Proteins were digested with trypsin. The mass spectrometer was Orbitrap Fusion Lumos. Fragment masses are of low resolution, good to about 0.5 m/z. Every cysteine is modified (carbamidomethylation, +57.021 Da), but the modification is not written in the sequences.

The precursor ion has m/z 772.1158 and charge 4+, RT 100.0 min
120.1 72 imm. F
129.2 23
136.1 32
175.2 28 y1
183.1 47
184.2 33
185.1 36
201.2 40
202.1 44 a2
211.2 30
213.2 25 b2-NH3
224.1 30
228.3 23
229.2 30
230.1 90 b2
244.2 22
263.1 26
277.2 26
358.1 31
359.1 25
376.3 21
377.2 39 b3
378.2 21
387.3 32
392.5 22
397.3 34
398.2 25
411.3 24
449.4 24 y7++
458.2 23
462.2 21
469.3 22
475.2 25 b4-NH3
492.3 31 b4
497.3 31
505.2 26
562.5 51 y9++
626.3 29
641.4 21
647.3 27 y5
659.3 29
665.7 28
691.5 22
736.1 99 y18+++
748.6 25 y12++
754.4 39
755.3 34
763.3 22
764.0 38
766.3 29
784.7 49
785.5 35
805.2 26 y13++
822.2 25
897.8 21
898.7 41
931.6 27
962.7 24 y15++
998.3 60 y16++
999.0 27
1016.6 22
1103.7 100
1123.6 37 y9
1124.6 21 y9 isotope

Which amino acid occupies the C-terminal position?
It is arginine (R).

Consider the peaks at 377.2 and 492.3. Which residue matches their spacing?
It works out to 115.1, which fits aspartate (D) (residue mass 115.0).

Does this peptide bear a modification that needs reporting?
Yes, this peptide has oxidation on M7.

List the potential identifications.
NDFDLEM[Oxidation]PIAEWLDKEPELHEETLR - high